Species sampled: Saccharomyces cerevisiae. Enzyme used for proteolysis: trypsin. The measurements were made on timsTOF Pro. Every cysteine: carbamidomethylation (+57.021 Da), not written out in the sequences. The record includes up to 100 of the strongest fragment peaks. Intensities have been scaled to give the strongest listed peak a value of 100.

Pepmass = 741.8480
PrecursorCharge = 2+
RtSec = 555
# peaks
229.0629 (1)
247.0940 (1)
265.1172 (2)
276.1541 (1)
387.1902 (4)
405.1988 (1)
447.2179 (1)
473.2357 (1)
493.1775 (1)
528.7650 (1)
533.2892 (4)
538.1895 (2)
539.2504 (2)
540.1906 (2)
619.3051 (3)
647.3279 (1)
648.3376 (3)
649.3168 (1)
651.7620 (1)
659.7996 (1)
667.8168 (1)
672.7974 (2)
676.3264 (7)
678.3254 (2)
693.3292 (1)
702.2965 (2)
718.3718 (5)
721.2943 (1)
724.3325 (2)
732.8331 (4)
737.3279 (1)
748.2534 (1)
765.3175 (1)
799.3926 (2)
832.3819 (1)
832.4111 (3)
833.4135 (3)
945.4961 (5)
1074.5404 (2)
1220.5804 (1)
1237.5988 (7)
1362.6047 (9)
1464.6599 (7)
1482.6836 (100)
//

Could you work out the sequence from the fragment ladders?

At charge 2+, a precursor m/z of 741.8480 gives a neutral mass of 1481.681 Da.

y-ion series, C-terminus onward, starting at 19.018 (water plus a proton):
y2 276.1541: +257.1363 = a gap that may be A + W, or E + K, or R + T (this step gives no order)
y3 405.1988: +129.0447 = E
y4 533.2892: +128.0904 = K
y5 647.3279: +114.0387 = N
y6 718.3718: +71.0439 = A
y7 832.4111: +114.0393 = N
y8 945.4961: +113.0850 = L/I
y9 1074.5404: +129.0443 = E
y10 1237.5988: +163.0584 = Y
Last y ion to whole peptide (MH+): 245.09 = a gap that may be M + N (this step gives no order)

The b ions, taken from the N-terminus, build up from a proton (1.007):
b(n) 538.1895: +537.1822 = a gap of unknown composition
b(n) 765.3175: +227.1280 = a gap that may be A + R, or L/I + N, or Q + V (this step gives no order)

Putting the steps together: [245.09]YELNANKE[257.1363]. This is not a full sequence. Each L may be isoleucine.

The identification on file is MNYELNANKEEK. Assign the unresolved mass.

Gap 245.09 -> MN (245.083)
Gap 257.1363 -> EK (257.138)
The peptide's calculated mass is 1481.682 Da.

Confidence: high, 99%
Assigned peaks: y(2) 276.1541 | y(3) 405.1988 | y(4) 533.2892 | y(5) 647.3279 | y(6) 718.3718 | y(7) 832.4111 | y(8) 945.4961 | y(9) 1074.5404 | y(10) 1237.5988 | y(10)^2+ 619.3051 | y(11)^2+ 676.3264 | b(4) 538.1895 | b(6) 765.3175 | y(3)-H2O 387.1902 | y(9)-H2O^2+ 528.7650 | y(10)-NH3 1220.5804 | y(11)-NH3^2+ 667.8168 | b(2)-NH3 229.0629 | a(6) 737.3279 | parent-H2O^2+ 732.8331 | parent 1482.6836